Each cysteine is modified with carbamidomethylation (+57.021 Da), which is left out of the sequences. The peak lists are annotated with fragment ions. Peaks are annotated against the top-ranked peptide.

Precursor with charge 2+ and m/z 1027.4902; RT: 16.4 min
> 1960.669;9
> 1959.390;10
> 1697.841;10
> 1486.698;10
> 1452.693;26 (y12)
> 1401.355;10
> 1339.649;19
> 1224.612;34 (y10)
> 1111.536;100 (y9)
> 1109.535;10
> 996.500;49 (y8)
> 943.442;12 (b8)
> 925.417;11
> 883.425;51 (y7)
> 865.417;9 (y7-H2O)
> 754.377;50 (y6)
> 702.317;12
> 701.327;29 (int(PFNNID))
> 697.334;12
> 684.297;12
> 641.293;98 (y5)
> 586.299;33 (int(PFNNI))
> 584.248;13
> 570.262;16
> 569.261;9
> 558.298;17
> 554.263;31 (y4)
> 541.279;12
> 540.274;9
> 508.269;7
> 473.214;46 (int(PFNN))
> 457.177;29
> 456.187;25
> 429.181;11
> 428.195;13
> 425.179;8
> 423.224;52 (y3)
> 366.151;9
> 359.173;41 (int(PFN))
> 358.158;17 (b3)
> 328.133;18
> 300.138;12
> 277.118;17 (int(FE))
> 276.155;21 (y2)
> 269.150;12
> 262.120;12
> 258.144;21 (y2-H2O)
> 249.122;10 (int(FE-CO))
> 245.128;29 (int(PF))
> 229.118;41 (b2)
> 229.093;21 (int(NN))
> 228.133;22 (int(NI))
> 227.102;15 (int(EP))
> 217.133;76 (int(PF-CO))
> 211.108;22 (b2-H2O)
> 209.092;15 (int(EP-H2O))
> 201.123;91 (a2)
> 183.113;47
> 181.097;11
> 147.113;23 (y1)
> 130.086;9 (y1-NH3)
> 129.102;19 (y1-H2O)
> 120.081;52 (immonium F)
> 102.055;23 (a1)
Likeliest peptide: EVEPFNNIDIEISMFEK [0.99]
Theoretical neutral mass: 2052.9714 Da
Bonds covered: 13 of 16
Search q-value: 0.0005
Measured neutral mass: 2052.966 Da
Order not fixed by the main ion series: E1-V2, P4-F5

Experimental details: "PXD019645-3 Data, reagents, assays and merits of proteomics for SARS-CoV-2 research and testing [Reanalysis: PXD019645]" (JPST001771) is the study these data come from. The sample: material: cells. The peptides result from digestion with trypsin. The mass spectrometer was Orbitrap Fusion Lumos.